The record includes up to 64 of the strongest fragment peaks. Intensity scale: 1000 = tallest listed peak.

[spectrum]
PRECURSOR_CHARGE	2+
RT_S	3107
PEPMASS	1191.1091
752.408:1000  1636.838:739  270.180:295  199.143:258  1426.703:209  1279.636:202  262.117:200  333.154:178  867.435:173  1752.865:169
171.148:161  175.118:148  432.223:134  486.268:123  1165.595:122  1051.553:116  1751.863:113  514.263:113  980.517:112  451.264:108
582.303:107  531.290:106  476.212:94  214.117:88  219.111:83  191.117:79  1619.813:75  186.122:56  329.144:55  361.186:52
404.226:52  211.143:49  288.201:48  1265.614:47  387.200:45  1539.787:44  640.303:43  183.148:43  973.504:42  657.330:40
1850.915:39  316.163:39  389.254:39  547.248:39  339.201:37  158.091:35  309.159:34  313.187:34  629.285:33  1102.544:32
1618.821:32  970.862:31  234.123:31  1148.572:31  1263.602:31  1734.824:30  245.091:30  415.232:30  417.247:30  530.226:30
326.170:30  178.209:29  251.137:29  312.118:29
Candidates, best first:
#1 VVAFNVDPLFNNAIDGLMYIR, probability 0.99
Modifications: none
Precursor mass error: -8.9 ppm
Explained intensity: 86%
Bonds covered: 18 of 20
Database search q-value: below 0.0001
Protein's organism: Flavobacterium johnsoniae
Precursor neutral mass: 2380.204 Da
Order not shown by the fragments: G16-L17
Ions assigned: y1 175.118, y2 288.201, y3 451.264, y4 582.303, y6 752.408, y7 867.435, y8 980.517, y9 1051.553, y10 1165.595, y11 1279.636, y12 1426.703, y13 1539.787, y14 1636.838, y15 1751.863, b2 199.143, b3 270.180, b4 417.247, b5 531.290, y1-17 158.091, y10-17 1148.572, y14-18 1618.821, y14-17 1619.813, b5-17 514.263, a2 171.148, a4 389.254, internal PL-28 183.148, internal NV-28 186.122, internal AF-28 191.117, internal PL 211.143, internal NV 214.117, internal AF 219.111, internal FN-28 234.123, internal FN 262.117, internal DPL 326.170, internal NVD 329.144, internal AFN 333.154, internal FNV 361.186, internal VAFN 432.223, internal FNVD 476.212, internal PLFNNA 657.330, y15+i 1752.865

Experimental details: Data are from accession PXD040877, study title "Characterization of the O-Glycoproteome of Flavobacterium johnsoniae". In terms of species, the sample is from Flavobacterium johnsoniae UW101. Recorded for this sample: strain: UW101; material: soluble fraction; extract: SDS-PAGE gel bands, trypsin digest. Proteolysis was carried out with trypsin. The instrument was Orbitrap Fusion Lumos.